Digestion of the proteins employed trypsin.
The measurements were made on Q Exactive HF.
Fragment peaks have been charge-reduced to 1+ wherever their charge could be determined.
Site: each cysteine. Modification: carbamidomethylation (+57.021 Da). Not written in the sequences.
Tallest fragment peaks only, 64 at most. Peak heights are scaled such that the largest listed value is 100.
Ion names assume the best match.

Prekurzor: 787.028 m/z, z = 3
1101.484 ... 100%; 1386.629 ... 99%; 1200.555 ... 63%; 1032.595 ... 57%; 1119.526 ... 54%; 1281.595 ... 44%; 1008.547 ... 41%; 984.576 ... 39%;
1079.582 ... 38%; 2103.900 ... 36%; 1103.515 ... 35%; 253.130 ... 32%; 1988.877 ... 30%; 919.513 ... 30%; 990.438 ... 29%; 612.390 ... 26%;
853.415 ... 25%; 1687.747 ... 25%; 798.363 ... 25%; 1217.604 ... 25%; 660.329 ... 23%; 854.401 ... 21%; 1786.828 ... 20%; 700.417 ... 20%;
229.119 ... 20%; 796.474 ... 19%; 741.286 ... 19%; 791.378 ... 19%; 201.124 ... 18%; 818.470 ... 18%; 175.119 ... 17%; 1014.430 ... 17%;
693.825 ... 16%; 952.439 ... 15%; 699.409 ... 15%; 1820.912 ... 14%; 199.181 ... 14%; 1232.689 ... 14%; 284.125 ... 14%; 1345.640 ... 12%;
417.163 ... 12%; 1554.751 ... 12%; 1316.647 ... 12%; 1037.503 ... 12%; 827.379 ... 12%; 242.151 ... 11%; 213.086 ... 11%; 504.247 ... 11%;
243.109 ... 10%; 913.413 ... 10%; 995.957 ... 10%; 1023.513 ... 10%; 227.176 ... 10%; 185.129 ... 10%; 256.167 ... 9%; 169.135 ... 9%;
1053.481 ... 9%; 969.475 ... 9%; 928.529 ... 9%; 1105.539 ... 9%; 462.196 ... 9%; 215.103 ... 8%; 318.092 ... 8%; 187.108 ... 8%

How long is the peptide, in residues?
Number of residues: 21.

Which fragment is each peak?
y1 (175.119), b3 (256.167), internal DSD (318.092), internal DSDV (417.163), y11^2 (693.825), y6 (798.363), y7 (913.413), y8 (1014.430), y9 (1101.484), y10 (1200.555), b13 (1345.640), y11 (1386.629), y14 (1687.747), y15 (1786.828), y17 (1988.877), y18 (2103.900)

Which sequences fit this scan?
AALDSDVDSVWVSTDHDEIER
Confidence: very strong
Other possibilities: none in contention

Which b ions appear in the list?
b3 and b13.